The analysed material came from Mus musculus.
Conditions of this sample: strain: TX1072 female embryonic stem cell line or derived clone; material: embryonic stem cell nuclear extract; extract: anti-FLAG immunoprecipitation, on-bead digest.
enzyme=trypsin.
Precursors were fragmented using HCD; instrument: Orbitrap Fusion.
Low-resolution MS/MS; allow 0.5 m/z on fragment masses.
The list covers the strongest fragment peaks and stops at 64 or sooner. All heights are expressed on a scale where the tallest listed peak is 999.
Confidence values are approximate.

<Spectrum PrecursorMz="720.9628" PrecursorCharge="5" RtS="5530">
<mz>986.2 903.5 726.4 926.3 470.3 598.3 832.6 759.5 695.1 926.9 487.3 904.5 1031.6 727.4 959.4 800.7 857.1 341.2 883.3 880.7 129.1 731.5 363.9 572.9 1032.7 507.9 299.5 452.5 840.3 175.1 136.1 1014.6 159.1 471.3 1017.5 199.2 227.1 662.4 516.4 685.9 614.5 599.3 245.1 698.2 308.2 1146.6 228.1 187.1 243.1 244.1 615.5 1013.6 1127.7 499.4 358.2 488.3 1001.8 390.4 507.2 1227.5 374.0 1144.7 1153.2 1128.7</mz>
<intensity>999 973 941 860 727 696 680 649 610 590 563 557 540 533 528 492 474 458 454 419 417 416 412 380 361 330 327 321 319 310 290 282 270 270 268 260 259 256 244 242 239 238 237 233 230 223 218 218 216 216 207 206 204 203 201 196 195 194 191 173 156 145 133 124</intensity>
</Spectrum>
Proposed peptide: RALEQQVEEMRTQLEELEDELQATEDAKLR
Probability: 99%
Modifications: none | Formula: C149H250N44O57S | Theoretical neutral mass: 3599.7737 Da | Precursor error: +1.1 ppm | Matched intensity: 72% | Protein's organism: Mus musculus | Observed mass: 3599.778 Da
Peak annotations: 986.2 is b16(2+), 903.5 is y8, 726.4 is b6, 926.3 is y23(3+), 470.3 is b4, 598.3 is b5, 832.6 is y7, 759.5 is y13(2+), 487.3 is y4, 904.5 is y8 13C, 1031.6 is y9, 727.4 is b6 13C, 959.4 is y24(3+), 800.7 is b13(2+), 857.1 is b14(2+), 341.2 is b3, 883.3 is y22(3+), 880.7 is y15(2+), 129.1 is a1, 731.5 is y6, 363.9 is b6(2+), 572.9 is y10(2+), 1032.7 is y9 13C, 452.5 is y8(2+), 840.3 is y21(3+), 175.1 is y1, 1014.6 is y9-17, 471.3 is b4 13C, 516.4 is y9(2+), 685.9 is b11(2+), 599.3 is b5 13C, 244.1 is y4(2+), 1013.6 is y9-18, 1127.7 is y10-17, 488.3 is y4 13C, 1001.8 is y17(2+) or y25(3+), 1144.7 is y10, 1128.7 is y10-17 13C